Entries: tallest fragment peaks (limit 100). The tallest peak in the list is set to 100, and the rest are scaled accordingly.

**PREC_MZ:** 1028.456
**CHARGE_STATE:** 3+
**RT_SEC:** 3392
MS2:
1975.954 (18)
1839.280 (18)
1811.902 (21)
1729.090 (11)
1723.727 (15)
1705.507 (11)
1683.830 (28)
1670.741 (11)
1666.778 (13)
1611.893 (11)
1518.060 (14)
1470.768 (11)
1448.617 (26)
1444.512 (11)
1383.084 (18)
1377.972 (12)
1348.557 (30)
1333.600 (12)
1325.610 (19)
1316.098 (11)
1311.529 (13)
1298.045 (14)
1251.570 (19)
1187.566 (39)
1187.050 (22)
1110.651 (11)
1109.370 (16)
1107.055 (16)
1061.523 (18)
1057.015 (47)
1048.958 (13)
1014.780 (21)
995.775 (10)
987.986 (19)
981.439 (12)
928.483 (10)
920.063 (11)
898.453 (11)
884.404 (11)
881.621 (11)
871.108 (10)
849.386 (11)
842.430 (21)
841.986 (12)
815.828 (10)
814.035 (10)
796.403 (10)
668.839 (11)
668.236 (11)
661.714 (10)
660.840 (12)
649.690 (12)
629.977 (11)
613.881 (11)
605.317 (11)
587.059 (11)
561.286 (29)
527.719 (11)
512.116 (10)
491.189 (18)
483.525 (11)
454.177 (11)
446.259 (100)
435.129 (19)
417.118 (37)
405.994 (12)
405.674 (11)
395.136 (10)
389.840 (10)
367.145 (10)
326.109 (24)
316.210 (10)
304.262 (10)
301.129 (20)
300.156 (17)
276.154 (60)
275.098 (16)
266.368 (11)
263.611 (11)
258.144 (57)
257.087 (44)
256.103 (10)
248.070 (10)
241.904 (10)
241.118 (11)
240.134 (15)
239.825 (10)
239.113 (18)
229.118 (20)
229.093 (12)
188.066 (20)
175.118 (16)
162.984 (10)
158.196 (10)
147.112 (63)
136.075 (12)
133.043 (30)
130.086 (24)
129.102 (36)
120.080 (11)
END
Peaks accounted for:
* 120.080 = imm. F
* 129.102 = y1-18
* 130.086 = y1-17
* 133.043 = imm. C(cam)
* 136.075 = imm. Y
* 147.112 = y1
* 188.066 = b2
* 257.087 = b3-18
* 258.144 = y2-18
* 275.098 = b3
* 276.154 = y2
* 300.156 = int GLE
* 395.136 = int SC[Carbamidomethyl]F
* 417.118 = b4-18
* 435.129 = b4
* 446.259 = y4
* 561.286 = y5
* 668.839 = y11^2+
* 842.430 = y14^2+
* 987.986 = y16^2+
* 1107.055 = y18^2+
* 1109.370 = b9
* 1187.050 = y19^2+
* 1251.570 = y20^2+
* 1316.098 = y21-18^2+
* 1683.830 = y14
* 1811.902 = y15
Best candidate: [Carbamyl]-GSSC[Carbamidomethyl]FEC[Carbamidomethyl]THYQSFLEYREVVDGLEK
Match confidence: 99%
Molecular formula: C133H195N35O46S2
Intensity explained: 43%
Protein's organism: Homo sapiens
Precursor neutral mass: 3082.346 Da
Residues the ladder does not order: G1-S2, T8-H9, S12-L14, E15-V20, G22-L23

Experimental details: The biological material was derived from Homo sapiens. Recorded for this sample: clinical group: histologically normal; time: fetal; material: testis; extract: basic reversed-phase peptide fractionation; method: basic reversed-phase fractionation, LTQ Orbitrap Elite; fraction: 04. Digestion: trypsin. Frag. method: HCD.